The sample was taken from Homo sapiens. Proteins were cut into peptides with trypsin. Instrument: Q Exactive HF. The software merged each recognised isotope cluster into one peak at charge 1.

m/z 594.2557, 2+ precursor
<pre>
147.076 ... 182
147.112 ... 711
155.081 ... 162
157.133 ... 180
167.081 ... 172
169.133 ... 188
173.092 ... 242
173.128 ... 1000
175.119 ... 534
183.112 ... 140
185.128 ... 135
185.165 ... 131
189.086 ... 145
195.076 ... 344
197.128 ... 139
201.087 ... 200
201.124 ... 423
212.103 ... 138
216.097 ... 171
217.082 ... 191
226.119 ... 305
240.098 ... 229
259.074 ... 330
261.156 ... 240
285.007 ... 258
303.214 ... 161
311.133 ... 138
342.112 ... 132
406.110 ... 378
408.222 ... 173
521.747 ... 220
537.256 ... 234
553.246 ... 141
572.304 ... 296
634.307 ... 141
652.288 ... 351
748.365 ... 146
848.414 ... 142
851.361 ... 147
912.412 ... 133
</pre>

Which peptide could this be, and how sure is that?
QM(+15.99)M(+15.99)IDEFNK
Estimated confidence: 0.99

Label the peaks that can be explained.
147.11 is y1; 212.10 is b2-CH4SO; 259.07 is b2-NH3; 261.16 is y2; 406.11 is b3-NH3; 408.22 is y3; 537.26 is y4; 652.29 is y5; 848.41 is y7-CH4SO; 912.41 is y7

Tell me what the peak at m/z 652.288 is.
m/z: 652.288 | Ion: y5 | Description: the last 5 residues (DEFNK), charge 1+

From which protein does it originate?
Kinesin-like protein KIF23 (KIF23, Q02241), residues 509 to 517.